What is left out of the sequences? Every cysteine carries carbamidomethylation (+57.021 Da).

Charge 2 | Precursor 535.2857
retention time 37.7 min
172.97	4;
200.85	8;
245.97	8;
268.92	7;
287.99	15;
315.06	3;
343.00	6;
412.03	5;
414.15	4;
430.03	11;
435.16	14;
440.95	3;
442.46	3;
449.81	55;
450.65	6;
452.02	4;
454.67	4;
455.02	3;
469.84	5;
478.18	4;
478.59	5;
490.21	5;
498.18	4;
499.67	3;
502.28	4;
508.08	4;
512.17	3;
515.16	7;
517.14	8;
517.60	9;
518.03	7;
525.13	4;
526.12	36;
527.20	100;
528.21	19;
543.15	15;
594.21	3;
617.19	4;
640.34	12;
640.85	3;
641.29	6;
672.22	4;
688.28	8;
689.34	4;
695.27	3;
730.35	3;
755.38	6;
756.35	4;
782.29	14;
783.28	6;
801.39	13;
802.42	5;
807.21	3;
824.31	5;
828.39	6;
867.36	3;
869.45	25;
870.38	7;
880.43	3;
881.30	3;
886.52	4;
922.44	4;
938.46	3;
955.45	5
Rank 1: AENDLPAIAR
Reliability: almost certain
Alternative assignments: none close
Modifications: none; Elemental formula: C45H76N14O16; Calculated mass: 1068.5564 Da; Error: +0.4 ppm; Backbone bonds with an ion: 6 of 9
Fragment annotation: a2 = 172.97; y2 = 245.97; b3 = 315.06; b4-H2O = 412.03; b4 = 430.03; y8++ = 435.16; y9++ = 499.67; a5 = 515.16; b5-H2O = 525.13; precursor-H2O++ = 526.12; y5 = 527.20; y5 M+1 = 528.21; b5 = 543.15; y6 = 640.34; y7 = 755.38; y7 M+1 = 756.35; b8-NH3 = 807.21; b8 = 824.31; a9 = 867.36; y8 = 869.45; y8 M+1 = 870.38

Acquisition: Sample from Rhizobium cf. leguminosarum. Digestion enzyme: trypsin. Measured on LTQ Orbitrap Elite (CID). Fragment m/z values are accurate only to about 0.5.